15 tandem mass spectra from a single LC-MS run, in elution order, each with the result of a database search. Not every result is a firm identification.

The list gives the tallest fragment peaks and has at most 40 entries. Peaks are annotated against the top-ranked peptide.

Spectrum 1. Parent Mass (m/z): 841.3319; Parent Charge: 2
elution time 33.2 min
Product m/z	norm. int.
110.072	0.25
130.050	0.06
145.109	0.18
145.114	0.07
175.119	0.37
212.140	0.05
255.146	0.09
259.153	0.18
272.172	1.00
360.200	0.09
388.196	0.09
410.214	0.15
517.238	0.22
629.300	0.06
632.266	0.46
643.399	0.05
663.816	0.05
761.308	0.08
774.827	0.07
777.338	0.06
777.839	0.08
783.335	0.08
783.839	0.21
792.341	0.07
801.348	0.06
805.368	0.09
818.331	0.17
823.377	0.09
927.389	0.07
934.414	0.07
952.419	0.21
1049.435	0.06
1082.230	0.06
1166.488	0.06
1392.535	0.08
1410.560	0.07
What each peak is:
110.072 immonium H
145.109 cleaved tag
175.119 y(1)
255.146 y(2)-NH3
259.153 b(1)
272.172 y(2)
360.200 a(2)
388.196 b(2)
517.238 b(3)
629.300 y(6)-H3PO4
632.266 b(4)
761.308 b(5)
792.341 prec-H3PO4²⁺
818.331 b(6)
823.377 y(8)-H3PO4
952.419 y(9)-H3PO4
Best hit: [iTRAQ4plex]-NEEDEGHSNSS[Phospho]PR
Reliability: likely
Other possibilities: [iTRAQ4plex]-NEEDEGHS[Phospho]NSSPR - unlikely; [iTRAQ4plex]-NEEDEGHSNS[Phospho]SPR - unlikely
Positional isomers that this scan does not fully resolve.

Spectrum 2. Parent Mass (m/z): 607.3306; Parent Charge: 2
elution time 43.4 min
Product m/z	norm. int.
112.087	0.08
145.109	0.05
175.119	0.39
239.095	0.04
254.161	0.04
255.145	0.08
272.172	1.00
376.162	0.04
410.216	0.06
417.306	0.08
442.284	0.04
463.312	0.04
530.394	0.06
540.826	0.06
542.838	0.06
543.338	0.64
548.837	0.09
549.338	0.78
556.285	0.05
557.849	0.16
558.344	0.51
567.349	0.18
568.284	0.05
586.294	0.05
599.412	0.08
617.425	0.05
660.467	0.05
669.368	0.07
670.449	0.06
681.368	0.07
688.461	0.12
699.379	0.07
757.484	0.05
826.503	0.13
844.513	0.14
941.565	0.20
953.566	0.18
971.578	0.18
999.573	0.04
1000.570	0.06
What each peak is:
112.087 immonium R-NH3
145.109 cleaved tag
175.119 y(1)
254.161 y(2)-H2O
255.145 y(2)-NH3
272.172 y(2)
417.306 b(1)
530.394 b(2)
558.344 prec-H3PO4²⁺
586.294 y(6)-H3PO4
599.412 b(3)-H2O
617.425 b(3)
660.467 a(4)
670.449 b(4)-H2O
688.461 b(4)
699.379 y(7)-H3PO4
757.484 b(5)-H2O
844.513 b(6)-H3PO4
941.565 b(7)-H3PO4
Best hit: [iTRAQ4plex]-K[iTRAQ4plex]LSASS[Phospho]PR
Reliability: probable
Other possibilities: [iTRAQ4plex]-K[iTRAQ4plex]LSAS[Phospho]SPR - unlikely
Positional isomers that this scan does not fully resolve.
Modified residues: an iTRAQ 4-plex tag on the N-terminus, an iTRAQ 4-plex tag on K1 and phosphorylation on S6
Calculated monoisotopic mass: 1212.6471 Da

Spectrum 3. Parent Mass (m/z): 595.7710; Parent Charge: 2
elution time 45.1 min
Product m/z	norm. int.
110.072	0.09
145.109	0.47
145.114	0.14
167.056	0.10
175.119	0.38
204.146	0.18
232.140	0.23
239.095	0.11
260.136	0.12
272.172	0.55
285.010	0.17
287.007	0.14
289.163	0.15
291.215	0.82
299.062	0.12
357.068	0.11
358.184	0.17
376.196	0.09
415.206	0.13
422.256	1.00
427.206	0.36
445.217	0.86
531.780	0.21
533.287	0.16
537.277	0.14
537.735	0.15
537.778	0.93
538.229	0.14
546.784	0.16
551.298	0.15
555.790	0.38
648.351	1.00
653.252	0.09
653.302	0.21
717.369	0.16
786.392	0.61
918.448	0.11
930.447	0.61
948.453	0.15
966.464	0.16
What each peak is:
145.109 cleaved tag
204.146 a(1)
232.140 b(1)
289.163 b(2)
291.215 y(1)
358.184 b(3)-H2O
376.196 b(3)
422.256 y(2)
445.217 b(4)-H3PO4
533.287 y(3)-H2O
546.784 prec-H3PO4²⁺
551.298 y(3)
648.351 y(4)
717.369 y(5)-H3PO4
Best hit: [iTRAQ4plex]-SGSS[Phospho]PEMK[iTRAQ4plex]
Reliability: confident
Modified residues: an iTRAQ 4-plex tag on the N-terminus, phosphorylation on S4 and an iTRAQ 4-plex tag on K8
Calculated monoisotopic mass: 1189.5294 Da

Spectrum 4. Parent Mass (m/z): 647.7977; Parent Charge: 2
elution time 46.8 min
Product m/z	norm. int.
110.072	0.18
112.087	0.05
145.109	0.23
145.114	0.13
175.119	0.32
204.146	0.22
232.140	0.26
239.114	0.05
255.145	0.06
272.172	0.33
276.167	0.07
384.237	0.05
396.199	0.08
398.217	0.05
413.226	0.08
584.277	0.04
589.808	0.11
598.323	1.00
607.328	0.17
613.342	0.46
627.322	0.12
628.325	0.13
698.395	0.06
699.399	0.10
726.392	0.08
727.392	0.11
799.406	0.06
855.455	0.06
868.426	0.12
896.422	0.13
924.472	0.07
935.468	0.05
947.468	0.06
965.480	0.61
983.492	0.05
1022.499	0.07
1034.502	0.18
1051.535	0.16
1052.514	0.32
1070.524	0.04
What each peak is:
110.072 immonium H
112.087 immonium R-NH3
145.109 cleaved tag
175.119 y(1)
204.146 a(1)
232.140 b(1)
239.114 internal-HT
276.167 y(2)
396.199 y(3)-NH3
398.217 b(3)-H3PO4
413.226 y(3)
584.277 b(5)-H3PO4
613.342 y(5)
799.406 y(7)
868.426 y(8)-H3PO4
965.480 y(9)-H3PO4
1022.499 b(9)-H3PO4
Best hit: [iTRAQ4plex]-SPS[Phospho]ADSIHTR
Reliability: confident
Modified residues: an iTRAQ 4-plex tag on the N-terminus and phosphorylation on S3
Calculated monoisotopic mass: 1293.5836 Da

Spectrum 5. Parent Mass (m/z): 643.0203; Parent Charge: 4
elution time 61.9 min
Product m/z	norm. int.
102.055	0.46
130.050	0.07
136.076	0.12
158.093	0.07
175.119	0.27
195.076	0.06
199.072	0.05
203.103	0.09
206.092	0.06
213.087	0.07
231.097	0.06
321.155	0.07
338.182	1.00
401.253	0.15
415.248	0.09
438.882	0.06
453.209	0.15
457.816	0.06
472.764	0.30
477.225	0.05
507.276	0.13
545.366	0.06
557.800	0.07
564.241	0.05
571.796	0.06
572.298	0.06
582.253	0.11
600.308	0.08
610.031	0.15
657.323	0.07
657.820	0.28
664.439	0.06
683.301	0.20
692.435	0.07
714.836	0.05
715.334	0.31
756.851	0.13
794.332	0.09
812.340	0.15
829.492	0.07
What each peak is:
102.055 immonium E
136.076 immonium Y
158.093 y(1)-NH3
175.119 y(1)
203.103 internal-TE-CO
213.087 internal-TE-H2O
231.097 internal-TE
321.155 y(2)-NH3
338.182 y(2)
415.248 b(4)²⁺
453.209 y(3)
472.764 b(5)²⁺
507.276 b(6)-H3PO4²⁺
545.366 b(2)
564.241 y(4)-H2O
571.796 b(7)-H3PO4²⁺
572.298 b(7)-H3PO4²⁺+i
582.253 y(4)
600.308 b(8)-H3PO4²⁺
657.820 b(9)-H3PO4²⁺
664.439 a(3)
683.301 y(5)
692.435 b(3)
715.334 b(10)-H3PO4²⁺
794.332 y(6)-H2O
812.340 y(6)
829.492 b(4)
Best hit: [iTRAQ4plex]-QK[iTRAQ4plex]FHDS[Phospho]EGDDTEETEDYR
Reliability: confident
Modified residues: an iTRAQ 4-plex tag on the N-terminus, an iTRAQ 4-plex tag on K2 and phosphorylation on S6
Calculated monoisotopic mass: 2568.0533 Da

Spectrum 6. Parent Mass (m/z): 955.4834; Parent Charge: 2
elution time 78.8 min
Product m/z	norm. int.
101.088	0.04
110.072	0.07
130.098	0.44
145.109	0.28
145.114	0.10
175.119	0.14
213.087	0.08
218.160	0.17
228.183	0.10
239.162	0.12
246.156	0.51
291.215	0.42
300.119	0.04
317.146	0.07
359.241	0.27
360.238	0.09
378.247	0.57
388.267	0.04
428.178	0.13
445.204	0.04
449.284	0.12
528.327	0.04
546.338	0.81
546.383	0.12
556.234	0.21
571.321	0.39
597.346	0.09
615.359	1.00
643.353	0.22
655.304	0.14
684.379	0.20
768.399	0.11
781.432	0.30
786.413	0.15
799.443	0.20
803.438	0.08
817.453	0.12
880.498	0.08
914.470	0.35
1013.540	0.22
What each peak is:
145.109 cleaved tag
213.087 internal-PD
218.160 a(1)
246.156 b(1)
291.215 y(1)
300.119 internal-PDS
359.241 b(2)
360.238 y(2)-H2O
378.247 y(2)
428.178 internal-PDSQ
449.284 y(3)
528.327 y(4)-H2O
546.338 y(4)
556.234 internal-PDSQQ
571.321 b(4)
615.359 y(5)-H3PO4
655.304 internal-PDSQQV
768.399 b(6)-H2O
786.413 b(6)
799.443 y(7)-H3PO4
914.470 b(7)
1013.540 b(8)
Best hit: [iTRAQ4plex]-TLPDSQQVPSS[Phospho]PASK[iTRAQ4plex]
Reliability: probable
Other possibilities: [iTRAQ4plex]-TLPDSQQVPS[Phospho]SPASK[iTRAQ4plex] - unlikely
Positional isomers that this scan does not fully resolve.
Modified residues: an iTRAQ 4-plex tag on the N-terminus, phosphorylation on S11 and an iTRAQ 4-plex tag on K15
Calculated monoisotopic mass: 1908.9438 Da

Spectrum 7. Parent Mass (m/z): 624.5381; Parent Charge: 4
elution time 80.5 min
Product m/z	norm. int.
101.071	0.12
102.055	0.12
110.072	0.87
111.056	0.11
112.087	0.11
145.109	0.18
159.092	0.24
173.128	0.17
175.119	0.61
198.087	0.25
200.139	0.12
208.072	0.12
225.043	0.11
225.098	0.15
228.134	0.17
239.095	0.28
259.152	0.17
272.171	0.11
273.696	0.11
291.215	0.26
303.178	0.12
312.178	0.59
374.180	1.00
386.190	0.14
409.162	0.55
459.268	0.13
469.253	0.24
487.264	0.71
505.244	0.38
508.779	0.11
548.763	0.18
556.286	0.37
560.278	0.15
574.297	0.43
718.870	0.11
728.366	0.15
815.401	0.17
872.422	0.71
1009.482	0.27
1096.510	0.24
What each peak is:
102.055 immonium E
110.072 immonium H
112.087 immonium R-NH3
145.109 cleaved tag
175.119 y(1)
200.139 internal-LN-CO
225.098 internal-SH
228.134 internal-LN
259.152 b(1)
312.178 y(2)
374.180 b(2)
459.268 a(3)
469.253 b(3)-H2O
487.264 b(3)
505.244 y(9)²⁺
548.763 y(10)²⁺
556.286 b(4)-H2O
574.297 b(4)
718.870 y(13)²⁺
728.366 y(6)
815.401 y(7)
872.422 y(8)
1009.482 y(9)
1096.510 y(10)
Best hit: [iTRAQ4plex]-NDLSSS[Phospho]SGSLNLSHGSSSLEHR
Reliability: possible
Other possibilities: [iTRAQ4plex]-NDLSSSS[Phospho]GSLNLSHGSSSLEHR - unlikely; [iTRAQ4plex]-NDLSSSSGS[Phospho]LNLSHGSSSLEHR - unlikely; [iTRAQ4plex]-NDLSS[Phospho]SSGSLNLSHGSSSLEHR - unlikely
Positional isomers that this scan does not fully resolve.

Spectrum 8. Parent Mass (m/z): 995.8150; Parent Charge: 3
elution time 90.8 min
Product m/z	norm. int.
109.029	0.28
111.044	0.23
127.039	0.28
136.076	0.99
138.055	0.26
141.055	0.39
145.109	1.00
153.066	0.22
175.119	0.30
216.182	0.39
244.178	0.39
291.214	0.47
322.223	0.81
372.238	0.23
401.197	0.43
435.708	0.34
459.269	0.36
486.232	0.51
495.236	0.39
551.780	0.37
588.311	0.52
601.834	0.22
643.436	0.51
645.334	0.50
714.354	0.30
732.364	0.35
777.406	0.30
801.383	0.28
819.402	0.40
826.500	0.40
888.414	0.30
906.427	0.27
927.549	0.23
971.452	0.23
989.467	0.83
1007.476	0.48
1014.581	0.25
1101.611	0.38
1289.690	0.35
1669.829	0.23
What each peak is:
136.076 immonium Y
145.109 cleaved tag
216.182 a(1)
244.178 b(1)
291.214 y(1)
322.223 y(4)²⁺
372.238 b(3)
459.269 b(4)
588.311 b(5)
601.834 y(11)-H3PO4²⁺
643.436 y(4)
645.334 b(6)
714.354 b(7)-H2O
732.364 b(7)
777.406 y(14)-H3PO4²⁺
801.383 b(8)-H2O
819.402 b(8)
826.500 y(7)-H3PO4
888.414 b(9)-H2O
906.427 b(9)
927.549 y(8)-H3PO4
989.467 b(10)-H2O
1007.476 b(10)
1014.581 y(9)-H3PO4
1101.611 y(10)-H3PO4
1289.690 y(12)-H3PO4
Best hit: [iTRAQ4plex]-VAGSEGSSSTLVDYTSTSSTGGS[Phospho]PVRK[iTRAQ4plex]
Reliability: confident
Modified residues: an iTRAQ 4-plex tag on the N-terminus, phosphorylation on S23 and an iTRAQ 4-plex tag on K27
Calculated monoisotopic mass: 2984.4219 Da

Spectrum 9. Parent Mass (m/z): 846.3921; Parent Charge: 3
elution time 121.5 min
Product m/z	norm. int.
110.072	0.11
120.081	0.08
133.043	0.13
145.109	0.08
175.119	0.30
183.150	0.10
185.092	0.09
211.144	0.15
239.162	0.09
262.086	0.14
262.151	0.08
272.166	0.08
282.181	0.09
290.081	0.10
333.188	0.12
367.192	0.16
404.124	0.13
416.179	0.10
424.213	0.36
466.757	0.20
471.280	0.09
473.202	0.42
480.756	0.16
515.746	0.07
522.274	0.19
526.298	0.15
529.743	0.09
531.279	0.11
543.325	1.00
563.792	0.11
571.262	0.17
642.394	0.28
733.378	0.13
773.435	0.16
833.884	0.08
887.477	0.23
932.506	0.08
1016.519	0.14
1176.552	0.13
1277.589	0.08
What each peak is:
120.081 immonium F
133.043 immonium C(cam)
145.109 cleaved tag
175.119 y(1)
183.150 internal-PL-CO
211.144 internal-PL
262.086 internal-TC[Carbamidomethyl]
262.151 y(2)
272.166 y(5)²⁺
282.181 internal-PLA
290.081 internal-C[Carbamidomethyl]E
333.188 y(3)
367.192 b(5)-H3PO4²⁺
404.124 internal-C[Carbamidomethyl]EN
416.179 b(5)²⁺
424.213 b(6)-H3PO4²⁺
471.280 b(3)-H3PO4
473.202 b(6)²⁺
480.756 b(7)-H3PO4²⁺
526.298 y(5)-NH3
529.743 b(7)²⁺
531.279 b(8)-H3PO4²⁺
543.325 y(5)
571.262 b(8)-H2O²⁺
642.394 y(6)
733.378 b(5)-H3PO4
773.435 y(7)
833.884 b(13)-H3PO4²⁺
887.477 y(8)
1016.519 y(9)
1176.552 y(10)
1277.589 y(11)
Best hit: [iTRAQ4plex]-T[Phospho]RSFDNLTTTC[Carbamidomethyl]ENMVPLASR
Reliability: possible
Other possibilities: [iTRAQ4plex]-TRS[Phospho]FDNLTTTC[Carbamidomethyl]ENMVPLASR - possible
Positional isomers that this scan does not fully resolve.

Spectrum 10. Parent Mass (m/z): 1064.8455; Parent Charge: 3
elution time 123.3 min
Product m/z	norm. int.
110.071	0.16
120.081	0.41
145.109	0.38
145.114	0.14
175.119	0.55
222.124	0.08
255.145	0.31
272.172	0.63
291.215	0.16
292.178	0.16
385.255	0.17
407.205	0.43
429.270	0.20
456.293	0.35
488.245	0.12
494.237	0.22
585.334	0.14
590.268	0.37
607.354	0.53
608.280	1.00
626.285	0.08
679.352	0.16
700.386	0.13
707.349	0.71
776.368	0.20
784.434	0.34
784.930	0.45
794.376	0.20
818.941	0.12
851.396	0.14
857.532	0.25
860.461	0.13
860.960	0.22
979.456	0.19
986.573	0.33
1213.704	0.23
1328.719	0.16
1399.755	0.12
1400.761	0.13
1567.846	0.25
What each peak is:
120.081 immonium F
145.109 cleaved tag
175.119 y(1)
255.145 y(2)-NH3
272.172 y(2)
292.178 b(1)
385.255 y(3)
407.205 b(2)
429.270 y(6)²⁺
456.293 y(4)
494.237 b(3)
585.334 y(5)
590.268 b(4)-H2O
607.354 y(9)²⁺
608.280 b(4)
679.352 a(5)
700.386 y(11)²⁺
707.349 b(5)
776.368 b(6)-H2O
784.434 y(13)²⁺
784.930 y(13)²⁺+i
794.376 b(6)
818.941 y(14)-H3PO4²⁺
851.396 b(7)
857.532 y(6)
979.456 b(8)
986.573 y(7)
1213.704 y(9)
1328.719 y(10)
1399.755 y(11)
1400.761 y(11)+i
1567.846 y(13)
Best hit: [iTRAQ4plex]-FDSNVSGQSSFGTS[Phospho]PAADNIEK[iTRAQ4plex]EALPR
Reliability: probable
Modified residues: an iTRAQ 4-plex tag on the N-terminus, phosphorylation on S14 and an iTRAQ 4-plex tag on K22
Calculated monoisotopic mass: 3191.5016 Da

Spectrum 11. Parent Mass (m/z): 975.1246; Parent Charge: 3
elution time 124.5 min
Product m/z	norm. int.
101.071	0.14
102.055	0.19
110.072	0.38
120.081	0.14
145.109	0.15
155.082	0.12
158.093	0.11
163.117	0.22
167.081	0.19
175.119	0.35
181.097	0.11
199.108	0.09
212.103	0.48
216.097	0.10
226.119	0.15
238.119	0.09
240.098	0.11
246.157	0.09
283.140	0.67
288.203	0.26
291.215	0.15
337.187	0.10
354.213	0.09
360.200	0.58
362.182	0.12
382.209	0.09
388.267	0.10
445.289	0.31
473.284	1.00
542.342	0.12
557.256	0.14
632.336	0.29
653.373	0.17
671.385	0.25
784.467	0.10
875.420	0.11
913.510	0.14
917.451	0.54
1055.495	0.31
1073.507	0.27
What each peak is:
101.071 immonium Q
102.055 immonium E
145.109 cleaved tag
155.082 internal-PG
158.093 y(1)-NH3
175.119 y(1)
181.097 internal-PT-H2O
199.108 internal-PT
212.103 internal-PN
216.097 internal-SQ
283.140 internal-PNA
288.203 y(2)
360.200 b(2)
382.209 internal-PNAV
445.289 a(3)
473.284 b(3)
632.336 y(5)
653.373 b(5)-H2O
671.385 b(5)
784.467 b(6)
913.510 b(7)
917.451 y(8)
1073.507 y(10)-H3PO4
Best hit: [iTRAQ4plex]-SQLPTLEQDGGTPNAVSS[Phospho]PGMSQELR
Reliability: likely
Other possibilities: [iTRAQ4plex]-SQLPTLEQDGGTPNAVS[Phospho]SPGMSQELR - unlikely
Positional isomers that this scan does not fully resolve.

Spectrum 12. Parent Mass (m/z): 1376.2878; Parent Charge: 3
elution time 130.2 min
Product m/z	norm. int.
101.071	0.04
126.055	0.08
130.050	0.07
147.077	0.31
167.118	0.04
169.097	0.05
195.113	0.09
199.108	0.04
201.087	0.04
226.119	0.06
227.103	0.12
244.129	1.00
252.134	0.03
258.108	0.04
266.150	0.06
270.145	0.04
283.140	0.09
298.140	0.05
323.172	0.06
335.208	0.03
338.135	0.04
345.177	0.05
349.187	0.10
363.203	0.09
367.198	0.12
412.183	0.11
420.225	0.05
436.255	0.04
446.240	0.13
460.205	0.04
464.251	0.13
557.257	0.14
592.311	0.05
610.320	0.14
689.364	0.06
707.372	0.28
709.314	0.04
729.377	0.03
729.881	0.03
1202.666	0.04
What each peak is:
101.071 immonium Q
130.050 y(1)-NH3
147.077 y(1)
167.118 internal-PP-CO
169.097 internal-AP
195.113 internal-PP
199.108 internal-TP
201.087 internal-EA
226.119 y(2)-H2O
227.103 y(2)-NH3
244.129 y(2)
252.134 internal-PAT-H2O
258.108 internal-QE
266.150 internal-APP
270.145 internal-PAT
283.140 internal-PGQ
298.140 internal-AEP
345.177 y(3)
363.203 internal-APPP
367.198 internal-PPAT
412.183 internal-PGQE
464.251 internal-PPPAT
592.311 y(6)-H2O
610.320 y(6)
689.364 y(7)-H2O
707.372 y(7)
729.377 b(12)-H2O²⁺
729.881 b(12)-H2O²⁺+i
1202.666 b(9)
Best hit: [iTRAQ4plex]-QVFRLEEGVASDEEEAEGAEPGS[Phospho]APGQEPEAPPPATPQ
Reliability: unlikely
Other possibilities: [iTRAQ4plex]-QVFRLEEGVAS[Phospho]DEEEAEGAEPGSAPGQEPEAPPPATPQ - unlikely
Positional isomers that this scan does not fully resolve.

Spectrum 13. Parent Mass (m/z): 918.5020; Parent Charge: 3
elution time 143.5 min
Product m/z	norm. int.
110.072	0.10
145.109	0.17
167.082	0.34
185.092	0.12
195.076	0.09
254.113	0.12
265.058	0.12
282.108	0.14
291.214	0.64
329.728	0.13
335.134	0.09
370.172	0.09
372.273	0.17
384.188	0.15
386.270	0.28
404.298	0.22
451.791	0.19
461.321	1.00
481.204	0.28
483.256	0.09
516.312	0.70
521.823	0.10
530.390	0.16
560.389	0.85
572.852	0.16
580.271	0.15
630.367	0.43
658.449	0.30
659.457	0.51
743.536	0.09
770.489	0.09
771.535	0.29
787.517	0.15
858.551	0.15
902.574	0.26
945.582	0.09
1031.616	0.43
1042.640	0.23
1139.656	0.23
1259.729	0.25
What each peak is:
145.109 cleaved tag
167.082 internal-PS-H2O
185.092 internal-PS
265.058 internal-S[Phospho]P
291.214 y(1)
329.728 b(3)²⁺
384.188 internal-PSAQ
386.270 b(4)²⁺
404.298 y(2)
451.791 b(5)²⁺
461.321 y(3)
483.256 internal-PSAQV
516.312 b(6)²⁺
521.823 y(9)²⁺
530.390 b(2)
560.389 y(4)
572.852 b(7)²⁺
630.367 b(8)²⁺
658.449 b(3)
659.457 y(5)
743.536 a(4)
770.489 y(6)-NH3
771.535 b(4)
787.517 y(6)
858.551 y(7)
902.574 b(5)
945.582 y(8)
1031.616 b(6)
1042.640 y(9)
1259.729 b(8)
Best hit: [iTRAQ4plex]-LK[iTRAQ4plex]QLMELDTS[Phospho]PSPSAQVVGLK[iTRAQ4plex]
Reliability: possible
Other possibilities: [iTRAQ4plex]-LK[iTRAQ4plex]QLMELDTSPS[Phospho]PSAQVVGLK[iTRAQ4plex] - unlikely; [iTRAQ4plex]-LK[iTRAQ4plex]QLMELDT[Phospho]SPSPSAQVVGLK[iTRAQ4plex] - unlikely
Positional isomers that this scan does not fully resolve.

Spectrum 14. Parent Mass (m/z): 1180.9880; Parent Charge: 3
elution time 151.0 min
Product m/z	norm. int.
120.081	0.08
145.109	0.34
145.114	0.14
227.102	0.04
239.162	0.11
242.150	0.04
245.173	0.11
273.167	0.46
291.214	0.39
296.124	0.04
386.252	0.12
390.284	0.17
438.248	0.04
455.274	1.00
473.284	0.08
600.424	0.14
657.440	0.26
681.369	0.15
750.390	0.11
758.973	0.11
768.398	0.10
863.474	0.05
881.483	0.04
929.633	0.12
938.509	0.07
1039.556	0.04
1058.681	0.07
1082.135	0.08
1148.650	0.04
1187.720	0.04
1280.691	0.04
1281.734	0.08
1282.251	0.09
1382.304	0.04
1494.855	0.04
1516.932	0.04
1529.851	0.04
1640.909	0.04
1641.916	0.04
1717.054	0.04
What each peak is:
120.081 immonium F
145.109 cleaved tag
227.102 internal-PE
242.150 internal-LQ
245.173 a(1)
273.167 b(1)
291.214 y(1)
386.252 b(2)
390.284 y(2)
455.274 b(3)-H3PO4
600.424 y(4)
657.440 y(5)
681.369 b(5)-H3PO4
758.973 y(10)²⁺
768.398 b(6)-H3PO4
881.483 b(7)-H3PO4
929.633 y(6)
938.509 b(8)-H3PO4
1039.556 b(9)-H3PO4
1058.681 y(7)
1082.135 y(16)²⁺
1187.720 y(8)
1280.691 b(11)-H3PO4
1281.734 y(20)²⁺
1494.855 y(24)²⁺
1516.932 y(10)
1717.054 y(12)
Best hit: [iTRAQ4plex]-QLS[Phospho]PESLGTLQFGELSLGK[iTRAQ4plex]EEK[iTRAQ4plex]GPLVK[iTRAQ4plex]
Reliability: confident
Modified residues: an iTRAQ 4-plex tag on the N-terminus, phosphorylation on S3, an iTRAQ 4-plex tag on K19, an iTRAQ 4-plex tag on K22 and an iTRAQ 4-plex tag on K27
Calculated monoisotopic mass: 3539.9339 Da

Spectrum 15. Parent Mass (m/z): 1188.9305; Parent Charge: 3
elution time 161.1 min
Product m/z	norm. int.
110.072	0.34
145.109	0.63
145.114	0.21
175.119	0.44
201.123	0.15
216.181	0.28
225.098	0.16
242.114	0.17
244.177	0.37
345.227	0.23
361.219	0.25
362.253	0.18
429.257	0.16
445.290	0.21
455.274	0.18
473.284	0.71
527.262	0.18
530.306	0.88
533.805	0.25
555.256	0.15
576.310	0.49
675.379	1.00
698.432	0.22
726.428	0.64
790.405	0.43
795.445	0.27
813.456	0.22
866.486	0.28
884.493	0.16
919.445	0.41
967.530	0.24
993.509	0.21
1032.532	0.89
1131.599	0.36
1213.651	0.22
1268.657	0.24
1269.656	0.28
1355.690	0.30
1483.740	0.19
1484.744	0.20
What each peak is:
110.072 immonium H
145.109 cleaved tag
175.119 y(1)
201.123 internal-TV
216.181 a(1)
225.098 internal-SH
244.177 b(1)
345.227 b(2)
361.219 y(3)
445.290 a(3)
455.274 b(3)-H2O
473.284 b(3)
530.306 b(4)
576.310 y(5)
675.379 y(6)
698.432 a(6)
726.428 b(6)
790.405 y(7)
795.445 b(7)-H2O
813.456 b(7)
866.486 b(8)-H2O
884.493 b(8)
919.445 y(8)
967.530 b(9)-H2O
1032.532 y(9)
1131.599 y(10)
1213.651 b(11)
1268.657 y(11)
1269.656 y(11)+i
1355.690 y(12)
1483.740 y(13)
1484.744 y(13)+i
Best hit: [iTRAQ4plex]-VTQGPVSATVEVTS[Phospho]PTGFVQSHVLEDVSQSVR
Reliability: likely
Other possibilities: [iTRAQ4plex]-VTQGPVSATVEVT[Phospho]SPTGFVQSHVLEDVSQSVR - unlikely; [iTRAQ4plex]-VTQGPVSATVEVTSPT[Phospho]GFVQSHVLEDVSQSVR - unlikely; [iTRAQ4plex]-VTQGPVSAT[Phospho]VEVTSPTGFVQSHVLEDVSQSVR - unlikely
Positional isomers that this scan does not fully resolve.

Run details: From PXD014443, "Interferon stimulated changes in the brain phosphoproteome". Organism(s): Mus musculus. Recorded for this sample: material: primary astrocytes; extract: singly phosphorylated peptides; fraction: 2. Proteolytic enzyme: trypsin. The spectra were recorded on Q Exactive.